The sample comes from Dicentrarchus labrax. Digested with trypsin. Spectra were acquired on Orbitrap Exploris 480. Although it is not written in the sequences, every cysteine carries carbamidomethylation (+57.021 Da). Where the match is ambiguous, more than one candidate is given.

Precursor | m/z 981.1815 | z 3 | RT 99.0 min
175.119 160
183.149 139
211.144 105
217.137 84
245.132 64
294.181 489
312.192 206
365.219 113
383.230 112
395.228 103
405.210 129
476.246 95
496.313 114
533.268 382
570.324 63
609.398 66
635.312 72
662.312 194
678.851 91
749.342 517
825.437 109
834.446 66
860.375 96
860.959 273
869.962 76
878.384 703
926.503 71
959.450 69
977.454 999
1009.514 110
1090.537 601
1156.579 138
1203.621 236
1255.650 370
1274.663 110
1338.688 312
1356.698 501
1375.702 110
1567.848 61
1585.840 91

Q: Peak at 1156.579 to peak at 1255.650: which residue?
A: It works out to 99.071, which fits valine (V) (residue mass 99.068).

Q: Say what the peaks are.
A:
ion	m/z
y1	175.119
y3	405.210
y4	476.246
y5	533.268
y6	662.312
y7	749.342
y8	878.384
y9	977.454
y10	1090.537
y11	1203.621
y12	1274.663
y13	1375.702
y15	1585.840
b2	245.132
b9	1009.514
b10	1156.579
b11	1255.650
b12	1356.698
b12 2+	678.851
b15 2+	834.446
b16 2+	869.962
b17 2+	926.503
y8-H2O	860.375
y9-H2O	959.450
b12-H2O	1338.688
b15-H2O 2+	825.437
b16-H2O 2+	860.959
a2	217.137
internal-PL-CO	183.149
internal-PL	211.144
internal-TPL-H2O	294.181
internal-TPL	312.192
internal-PLTA	383.230
internal-PLTAL	496.313
internal-PLTALL	609.398

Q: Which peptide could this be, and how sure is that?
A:
1. IMSLAVEHQFVTPLTALLVESEGATER (near certain, 99%)

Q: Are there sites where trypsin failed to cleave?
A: Zero.